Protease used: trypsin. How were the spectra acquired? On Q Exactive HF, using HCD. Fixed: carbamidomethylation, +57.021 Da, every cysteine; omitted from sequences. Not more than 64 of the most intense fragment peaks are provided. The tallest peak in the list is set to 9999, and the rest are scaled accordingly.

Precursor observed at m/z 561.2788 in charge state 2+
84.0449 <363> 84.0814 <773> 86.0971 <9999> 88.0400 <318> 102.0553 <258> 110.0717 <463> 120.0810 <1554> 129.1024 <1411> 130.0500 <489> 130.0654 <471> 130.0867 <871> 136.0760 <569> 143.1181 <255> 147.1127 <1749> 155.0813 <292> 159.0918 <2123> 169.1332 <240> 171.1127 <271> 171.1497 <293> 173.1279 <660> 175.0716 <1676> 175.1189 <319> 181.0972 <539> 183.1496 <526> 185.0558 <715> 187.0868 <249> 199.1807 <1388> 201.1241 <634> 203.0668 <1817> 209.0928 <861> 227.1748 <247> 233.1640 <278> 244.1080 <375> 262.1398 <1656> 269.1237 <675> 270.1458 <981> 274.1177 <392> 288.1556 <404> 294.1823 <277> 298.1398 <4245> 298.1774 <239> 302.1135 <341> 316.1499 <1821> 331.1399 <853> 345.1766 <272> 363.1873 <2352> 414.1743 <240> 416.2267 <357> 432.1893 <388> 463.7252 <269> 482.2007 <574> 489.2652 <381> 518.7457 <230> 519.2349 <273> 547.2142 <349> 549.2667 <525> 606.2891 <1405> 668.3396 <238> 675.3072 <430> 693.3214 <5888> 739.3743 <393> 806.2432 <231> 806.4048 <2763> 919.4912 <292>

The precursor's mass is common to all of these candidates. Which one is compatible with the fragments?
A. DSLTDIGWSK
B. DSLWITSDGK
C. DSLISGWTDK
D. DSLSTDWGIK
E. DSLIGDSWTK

DSLISGWTDK, choice C.

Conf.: 99%
Peaks accounted for: Imm-L/I at 86.0971; y(6) at 693.3214; b(3)-H2O at 298.1398; y(7) at 806.4048; y(3) at 363.1873; Imm-W at 159.0918; b(3) at 316.1499; b(2) at 203.0668; y(1) at 147.1127; a(2) at 175.0716; y(2) at 262.1398; y(1)-H2O at 129.1024; y(5) at 606.2891; int LI-CO at 199.1807; y(1)-NH3 at 130.0867; int SGW at 331.1399; Imm-K-NH3 at 84.0814; b(2)-H2O at 185.0558; int SL-CO at 173.1279; int SL at 201.1241; y(4) at 549.2667; y(6)-H2O at 675.3072; a(3) at 288.1556; int SGWT at 432.1893; int GW at 244.1080; a(1) at 88.0400; y(8) at 919.4912; y(3)-H2O at 345.1766; int LI at 227.1748